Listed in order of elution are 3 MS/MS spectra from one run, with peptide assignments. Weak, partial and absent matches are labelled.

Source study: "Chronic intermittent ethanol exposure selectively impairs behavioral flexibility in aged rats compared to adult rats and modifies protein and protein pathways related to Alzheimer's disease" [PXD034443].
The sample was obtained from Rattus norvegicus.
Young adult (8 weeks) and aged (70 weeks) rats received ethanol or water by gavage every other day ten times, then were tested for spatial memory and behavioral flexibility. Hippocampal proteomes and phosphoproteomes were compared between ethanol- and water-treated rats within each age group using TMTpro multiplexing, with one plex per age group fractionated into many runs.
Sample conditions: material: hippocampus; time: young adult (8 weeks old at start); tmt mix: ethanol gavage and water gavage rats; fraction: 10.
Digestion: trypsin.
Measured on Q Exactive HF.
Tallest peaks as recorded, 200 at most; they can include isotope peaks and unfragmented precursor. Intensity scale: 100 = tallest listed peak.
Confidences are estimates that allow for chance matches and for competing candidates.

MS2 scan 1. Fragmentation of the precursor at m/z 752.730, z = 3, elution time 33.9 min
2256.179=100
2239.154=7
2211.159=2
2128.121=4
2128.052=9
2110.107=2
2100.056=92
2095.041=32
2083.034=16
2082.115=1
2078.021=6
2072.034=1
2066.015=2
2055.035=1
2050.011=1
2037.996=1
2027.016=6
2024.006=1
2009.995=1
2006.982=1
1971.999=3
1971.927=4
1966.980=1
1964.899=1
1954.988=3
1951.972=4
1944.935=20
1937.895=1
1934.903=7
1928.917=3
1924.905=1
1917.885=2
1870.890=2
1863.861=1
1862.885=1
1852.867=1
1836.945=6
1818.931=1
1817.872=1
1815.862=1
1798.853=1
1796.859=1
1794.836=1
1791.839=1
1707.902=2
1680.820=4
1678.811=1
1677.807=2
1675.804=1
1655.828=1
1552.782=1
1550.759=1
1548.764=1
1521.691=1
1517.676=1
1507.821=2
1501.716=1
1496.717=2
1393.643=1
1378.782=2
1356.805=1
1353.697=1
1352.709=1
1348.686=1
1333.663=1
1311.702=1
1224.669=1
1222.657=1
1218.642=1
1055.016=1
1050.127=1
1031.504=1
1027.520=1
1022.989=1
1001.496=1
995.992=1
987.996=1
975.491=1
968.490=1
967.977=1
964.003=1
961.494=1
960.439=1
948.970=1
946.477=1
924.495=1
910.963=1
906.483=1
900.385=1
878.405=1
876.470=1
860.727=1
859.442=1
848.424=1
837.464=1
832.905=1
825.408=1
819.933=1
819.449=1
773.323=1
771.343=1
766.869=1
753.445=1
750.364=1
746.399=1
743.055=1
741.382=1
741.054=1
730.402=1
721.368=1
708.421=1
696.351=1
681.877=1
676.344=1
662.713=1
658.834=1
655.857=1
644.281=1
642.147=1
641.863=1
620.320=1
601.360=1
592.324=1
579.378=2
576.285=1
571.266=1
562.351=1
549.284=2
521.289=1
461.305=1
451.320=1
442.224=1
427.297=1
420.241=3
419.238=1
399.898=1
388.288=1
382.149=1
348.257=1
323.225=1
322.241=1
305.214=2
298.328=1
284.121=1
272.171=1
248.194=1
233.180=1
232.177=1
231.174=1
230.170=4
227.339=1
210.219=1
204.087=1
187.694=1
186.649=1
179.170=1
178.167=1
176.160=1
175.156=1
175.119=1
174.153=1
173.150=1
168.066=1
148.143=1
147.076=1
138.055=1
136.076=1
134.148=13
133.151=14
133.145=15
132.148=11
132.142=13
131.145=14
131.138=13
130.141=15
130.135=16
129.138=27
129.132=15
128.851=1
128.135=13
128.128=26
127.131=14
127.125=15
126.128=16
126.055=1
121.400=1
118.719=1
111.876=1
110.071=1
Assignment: unidentified
Precursor neutral mass: 2255.168 Da

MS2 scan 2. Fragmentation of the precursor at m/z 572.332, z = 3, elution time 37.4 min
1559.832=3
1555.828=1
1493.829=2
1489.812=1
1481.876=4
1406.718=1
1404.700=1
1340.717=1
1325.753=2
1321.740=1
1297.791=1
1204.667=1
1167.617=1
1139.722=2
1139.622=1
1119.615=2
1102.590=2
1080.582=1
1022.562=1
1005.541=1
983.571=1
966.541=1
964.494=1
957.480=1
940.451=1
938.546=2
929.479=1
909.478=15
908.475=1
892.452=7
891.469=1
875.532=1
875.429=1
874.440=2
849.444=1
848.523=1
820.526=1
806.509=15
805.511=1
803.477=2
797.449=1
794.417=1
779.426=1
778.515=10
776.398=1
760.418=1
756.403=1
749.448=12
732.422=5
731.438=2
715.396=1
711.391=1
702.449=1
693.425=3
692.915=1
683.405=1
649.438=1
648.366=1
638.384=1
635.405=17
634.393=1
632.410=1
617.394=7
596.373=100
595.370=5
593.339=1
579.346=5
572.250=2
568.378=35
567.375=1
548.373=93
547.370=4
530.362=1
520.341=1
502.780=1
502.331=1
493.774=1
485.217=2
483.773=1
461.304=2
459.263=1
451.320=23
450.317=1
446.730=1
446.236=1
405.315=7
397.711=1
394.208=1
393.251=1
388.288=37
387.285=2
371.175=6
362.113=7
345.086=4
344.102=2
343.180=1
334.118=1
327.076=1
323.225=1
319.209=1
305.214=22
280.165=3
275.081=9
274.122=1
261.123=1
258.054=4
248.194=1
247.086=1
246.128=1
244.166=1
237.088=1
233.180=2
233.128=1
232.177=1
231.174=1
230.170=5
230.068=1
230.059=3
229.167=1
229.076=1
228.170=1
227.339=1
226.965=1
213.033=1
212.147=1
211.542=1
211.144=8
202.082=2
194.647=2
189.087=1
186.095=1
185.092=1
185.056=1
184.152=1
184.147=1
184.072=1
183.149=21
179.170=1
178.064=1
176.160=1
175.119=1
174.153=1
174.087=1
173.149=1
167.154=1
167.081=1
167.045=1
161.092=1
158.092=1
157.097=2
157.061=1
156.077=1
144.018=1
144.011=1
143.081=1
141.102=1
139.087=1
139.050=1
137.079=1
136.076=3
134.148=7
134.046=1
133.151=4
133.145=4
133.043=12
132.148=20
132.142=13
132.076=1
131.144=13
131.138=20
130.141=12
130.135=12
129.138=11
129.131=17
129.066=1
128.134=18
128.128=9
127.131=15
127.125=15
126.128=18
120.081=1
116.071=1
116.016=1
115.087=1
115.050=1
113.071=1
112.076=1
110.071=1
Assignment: K(+304.21)YPIC(+57.02)NSPK(+304.21) [medium, 65%]; else (+304.21)-KYPIC(+57.02)NSPK(+304.21) [very low, 30%]
Too few site-determining ions to place the modification firmly.
Protein's organism: Rattus norvegicus; Precursor neutral mass: 1713.974 Da
Peak assignments, taking the likeliest candidate: 126.128 = reporter | 127.125 = reporter | 127.131 = reporter | 128.128 = reporter | 128.134 = reporter | 129.131 = reporter | 129.138 = reporter | 130.135 = reporter | 130.141 = reporter | 131.138 = reporter | 131.144 = reporter | 132.142 = reporter | 132.148 = reporter | 133.043 = immonium C(cam) | 133.145 = reporter | 133.151 = reporter | 134.046 = immonium C(cam) iso1 | 134.148 = reporter | 136.076 = immonium Y | 137.079 = immonium Y iso1 | 157.097 = internal-SP-CO | 167.081 = internal-SP-H2O | 174.087 = internal-NS-CO | 183.149 = internal-PI-CO | 184.072 = internal-NS-H2O | 184.152 = internal-PI-CO iso1 | 185.092 = internal-SP | 186.095 = internal-SP iso1 | 202.082 = internal-NS | 211.144 = internal-PI | 212.147 = internal-PI iso1 | 233.128 = internal-YP-CO | 246.128 = internal-IC(+57.02)-CO | 247.086 = internal-C(+57.02)N-CO | 261.123 = internal-YP | 274.122 = internal-IC(+57.02) | 275.081 = internal-C(+57.02)N | 305.214 = whole tag | 344.102 = internal-C(+57.02)NS-H2O | 362.113 = internal-C(+57.02)NS | 371.175 = internal-PIC(+57.02) | 405.315 = a(1) | 446.236 = y(5)-H2O 2+ | 446.730 = y(5)-NH3 2+ | 451.320 = y(1) | 483.773 = b(5) 2+ | 485.217 = internal-PIC(+57.02)N | 502.780 = y(6)-H2O 2+ | 530.362 = y(2)-H2O | 548.373 = y(2) | 568.378 = a(2) | 572.250 = internal-PIC(+57.02)NS | 579.346 = b(2)-NH3 | 596.373 = b(2) | 617.394 = y(3)-H2O | 635.405 = y(3) | 693.425 = b(3) | 731.438 = y(4)-H2O | 732.422 = y(4)-NH3 | 749.448 = y(4) | 778.515 = a(4) | 806.509 = b(4) | 891.469 = y(5)-H2O | 892.452 = y(5)-NH3 | 909.478 = y(5) | 938.546 = a(5) | 966.541 = b(5) | 1005.541 = y(6)-NH3 | 1022.562 = y(6) | 1080.582 = b(6) | 1102.590 = y(7)-NH3 | 1119.615 = y(7) | 1139.622 = a(7) | 1167.617 = b(7)

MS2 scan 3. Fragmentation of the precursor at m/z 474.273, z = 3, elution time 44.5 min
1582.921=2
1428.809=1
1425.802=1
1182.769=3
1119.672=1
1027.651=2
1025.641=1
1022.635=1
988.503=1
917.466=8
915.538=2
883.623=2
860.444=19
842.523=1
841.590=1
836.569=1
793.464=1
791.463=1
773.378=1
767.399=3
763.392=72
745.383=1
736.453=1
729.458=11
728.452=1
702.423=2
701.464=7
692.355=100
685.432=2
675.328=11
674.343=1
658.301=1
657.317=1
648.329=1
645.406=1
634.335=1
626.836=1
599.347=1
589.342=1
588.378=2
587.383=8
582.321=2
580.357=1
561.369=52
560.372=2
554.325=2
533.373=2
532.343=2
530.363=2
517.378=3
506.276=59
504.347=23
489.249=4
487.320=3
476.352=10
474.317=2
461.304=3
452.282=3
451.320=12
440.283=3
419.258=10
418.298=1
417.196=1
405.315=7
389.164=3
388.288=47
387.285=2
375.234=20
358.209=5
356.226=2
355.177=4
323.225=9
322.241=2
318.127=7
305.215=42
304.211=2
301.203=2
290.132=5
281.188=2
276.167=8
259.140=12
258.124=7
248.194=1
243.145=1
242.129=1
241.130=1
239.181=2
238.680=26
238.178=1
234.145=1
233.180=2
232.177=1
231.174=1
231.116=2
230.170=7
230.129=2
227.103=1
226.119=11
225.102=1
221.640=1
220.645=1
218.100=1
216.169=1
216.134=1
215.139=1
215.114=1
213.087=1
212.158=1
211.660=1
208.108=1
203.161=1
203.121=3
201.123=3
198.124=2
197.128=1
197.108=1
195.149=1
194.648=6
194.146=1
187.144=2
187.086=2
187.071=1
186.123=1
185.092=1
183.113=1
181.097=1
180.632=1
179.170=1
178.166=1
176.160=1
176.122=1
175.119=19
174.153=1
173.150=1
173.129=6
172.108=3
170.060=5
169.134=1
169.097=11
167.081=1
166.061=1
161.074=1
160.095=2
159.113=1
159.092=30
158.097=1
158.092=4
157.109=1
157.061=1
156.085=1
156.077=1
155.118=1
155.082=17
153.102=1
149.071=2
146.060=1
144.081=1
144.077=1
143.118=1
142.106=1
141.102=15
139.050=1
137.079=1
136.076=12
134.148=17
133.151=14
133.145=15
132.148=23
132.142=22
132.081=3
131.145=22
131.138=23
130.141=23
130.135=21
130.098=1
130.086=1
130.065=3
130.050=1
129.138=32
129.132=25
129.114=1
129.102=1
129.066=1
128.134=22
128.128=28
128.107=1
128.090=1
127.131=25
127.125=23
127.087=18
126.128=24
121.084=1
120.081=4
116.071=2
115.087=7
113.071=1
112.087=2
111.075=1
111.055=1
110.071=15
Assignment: K(+304.21)AGPAWMVTR [low, 60%]; else (+304.21)-KAGPAWMVTR [low, 40%]
Too few site-determining ions to place the modification firmly.
Protein's organism: Rattus norvegicus; Precursor neutral mass: 1419.797 Da
Peak assignments, taking the likeliest candidate: 112.087 = immonium R-NH3 | 126.128 = reporter | 127.087 = internal-GP-CO | 127.125 = reporter | 127.131 = reporter | 128.090 = internal-GP-CO iso1 | 128.128 = reporter | 128.134 = reporter | 129.066 = internal-AG | 129.114 = immonium R | 129.132 = reporter | 129.138 = reporter | 130.135 = reporter | 130.141 = reporter | 131.138 = reporter | 131.145 = reporter | 132.142 = reporter | 132.148 = reporter | 133.145 = reporter | 133.151 = reporter | 134.148 = reporter | 141.102 = internal-PA-CO | 142.106 = internal-PA-CO iso1 | 155.082 = internal-GP | 156.085 = internal-GP iso1 | 157.109 = y(1)-H2O | 158.092 = y(1)-NH3 | 159.092 = immonium W | 160.095 = immonium W iso1 | 169.097 = internal-PA | 173.129 = internal-VT-CO | 175.119 = y(1) | 176.122 = y(1) iso1 | 183.113 = internal-VT-H2O | 201.123 = internal-VT | 203.121 = internal-MV-CO | 226.119 = internal-AGP | 230.129 = internal-AW-CO | 231.116 = internal-MV | 258.124 = internal-AW | 259.140 = y(2)-NH3 | 276.167 = y(2) | 281.188 = b(3) 2+ | 290.132 = internal-WM-CO | 305.215 = whole tag | 318.127 = internal-WM | 355.177 = internal-PAW | 356.226 = b(5)-H2O 2+ | 358.209 = y(3)-NH3 | 375.234 = y(3) | 389.164 = internal-AWM | 405.315 = a(1) | 417.196 = internal-WMV | 476.352 = a(2) | 487.320 = b(2)-NH3 | 489.249 = y(4)-NH3 | 504.347 = b(2) | 506.276 = y(4) | 533.373 = a(3) | 561.369 = b(3) | 674.343 = y(5)-H2O | 675.328 = y(5)-NH3 | 692.355 = y(5) | 701.464 = a(5) | 729.458 = b(5) | 745.383 = y(6)-H2O | 763.392 = y(6) | 860.444 = y(7) | 915.538 = b(6) | 917.466 = y(8) | 988.503 = y(9)